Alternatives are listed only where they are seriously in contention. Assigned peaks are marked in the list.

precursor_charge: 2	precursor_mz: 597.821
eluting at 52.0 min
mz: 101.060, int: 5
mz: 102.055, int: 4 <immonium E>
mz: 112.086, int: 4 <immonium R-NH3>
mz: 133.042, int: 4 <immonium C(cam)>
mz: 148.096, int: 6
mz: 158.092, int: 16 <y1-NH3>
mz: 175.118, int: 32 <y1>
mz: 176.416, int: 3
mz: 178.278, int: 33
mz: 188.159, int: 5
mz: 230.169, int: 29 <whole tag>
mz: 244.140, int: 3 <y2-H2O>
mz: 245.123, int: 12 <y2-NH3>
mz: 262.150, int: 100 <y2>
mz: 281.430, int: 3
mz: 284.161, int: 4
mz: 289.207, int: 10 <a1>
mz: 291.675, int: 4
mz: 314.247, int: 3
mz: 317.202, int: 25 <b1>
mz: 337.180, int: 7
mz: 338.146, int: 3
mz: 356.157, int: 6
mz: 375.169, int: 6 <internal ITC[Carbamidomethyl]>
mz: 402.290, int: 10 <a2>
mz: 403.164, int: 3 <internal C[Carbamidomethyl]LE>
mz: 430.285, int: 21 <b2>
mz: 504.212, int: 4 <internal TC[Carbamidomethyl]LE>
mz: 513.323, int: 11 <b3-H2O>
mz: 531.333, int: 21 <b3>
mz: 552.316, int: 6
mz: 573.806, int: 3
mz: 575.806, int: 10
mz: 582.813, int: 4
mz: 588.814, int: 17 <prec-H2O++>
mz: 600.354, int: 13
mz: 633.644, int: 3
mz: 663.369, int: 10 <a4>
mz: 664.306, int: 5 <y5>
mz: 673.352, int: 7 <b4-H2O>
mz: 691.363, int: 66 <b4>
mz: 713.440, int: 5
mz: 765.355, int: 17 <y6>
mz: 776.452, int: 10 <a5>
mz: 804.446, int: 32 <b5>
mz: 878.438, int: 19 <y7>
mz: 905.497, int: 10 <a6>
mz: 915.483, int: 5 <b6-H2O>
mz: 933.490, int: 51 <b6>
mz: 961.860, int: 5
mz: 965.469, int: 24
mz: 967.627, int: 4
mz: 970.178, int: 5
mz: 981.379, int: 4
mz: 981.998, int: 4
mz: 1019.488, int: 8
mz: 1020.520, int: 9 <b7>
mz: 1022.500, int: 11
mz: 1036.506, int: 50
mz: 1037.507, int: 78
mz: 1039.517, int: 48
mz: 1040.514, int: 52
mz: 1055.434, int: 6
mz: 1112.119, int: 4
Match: [TMT6plex]-SITC[Carbamidomethyl]LESR
Conf.: almost certain, 99%
Alternatives: none
Monoisotopic mass: 1193.6277 Da
Bonds covered: 7 of 7
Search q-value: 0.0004
Measured neutral mass: 1193.627 Da
Order not fixed by the main ion series: none

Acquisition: Organisms in this study: Canis lupus familiaris and Angiostrongylus vasorum. ProteoMiner enrichment, reduction/alkylation, TMT10plex N-terminal labelling, pooling, trypsin digestion, HPG-ALD polymer negative selection (TAILS), C18 cleanup; nanoLC C18 Orbitrap Fusion Lumos DDA, HCD, positive mode. Experimental condition: material: serum; health: healthy; tmt channels: Angiostrongylus vasorum ESP-treated and PBS control, 5 dogs each; extract: post-polymer N-terminal peptides (TAILS). Digested with trypsin. Instrument: Orbitrap Fusion Lumos, HCD.